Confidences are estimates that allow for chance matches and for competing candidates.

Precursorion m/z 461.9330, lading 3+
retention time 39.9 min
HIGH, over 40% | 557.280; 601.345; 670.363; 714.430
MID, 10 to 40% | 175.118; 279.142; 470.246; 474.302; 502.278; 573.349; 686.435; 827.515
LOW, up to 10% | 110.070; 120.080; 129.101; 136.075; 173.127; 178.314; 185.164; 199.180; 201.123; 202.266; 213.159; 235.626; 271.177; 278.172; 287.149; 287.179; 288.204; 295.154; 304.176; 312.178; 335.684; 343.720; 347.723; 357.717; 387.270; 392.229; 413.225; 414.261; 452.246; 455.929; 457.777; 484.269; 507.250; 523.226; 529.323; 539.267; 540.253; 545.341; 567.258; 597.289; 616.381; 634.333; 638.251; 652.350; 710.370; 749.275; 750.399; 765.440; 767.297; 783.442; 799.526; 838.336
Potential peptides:
1. FRPTVILSGTHR | near certain, 99%
Modified residues: none; Calculated mass: 1382.7783 Da; Precursor error: -0.8 ppm; Matched intensity: 84%; Bonds covered: 9 of 11; Observed mass: 1382.777 Da
Peak identities: [(175.118, "y1"), (312.178, "y2"), (413.225, "y3"), (470.246, "y4"), (235.626, "y4^2"), (557.280, "y5"), (279.142, "y5^2"), (670.363, "y6"), (335.684, "y6^2"), (783.442, "y7"), (392.229, "y7^2"), (304.176, "b2"), (502.278, "b4"), (601.345, "b5"), (714.430, "b6"), (357.717, "b6^2"), (827.515, "b7"), (414.261, "b7^2"), (457.777, "b8^2"), (295.154, "y2-17"), (539.267, "y5-18"), (540.253, "y5-17"), (652.350, "y6-18"), (765.440, "y7-18"), (287.149, "b2-17"), (484.269, "b4-18"), (573.349, "a5"), (686.435, "a6"), (455.929, "precursor-18^3"), (173.127, "internal-TV-28"), (185.164, "internal-VI-28"), (201.123, "internal-TV"), (213.159, "internal-VI"), (110.070, "immonium H"), (120.080, "immonium F")]
Further peaks fit a co-eluting peptide: HNEAADEAASVLR/3 at m/z 461.56, with y2 288.204, y3 387.270, y4 474.302, b5 523.226, y5 545.341, y6 616.381, b6 638.251, b7 767.297, b8 838.336

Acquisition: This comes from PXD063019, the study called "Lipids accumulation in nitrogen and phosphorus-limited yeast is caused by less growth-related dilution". Organisms in this study: Yarrowia lipolytica and Rhodotorula toruloides. Sample conditions: strain: IFO0880; material: cells; method: label-free data-dependent acquisition, Orbitrap Fusion Lumos. The peptides come from proteins digested with trypsin. Fragmentation mode: HCD.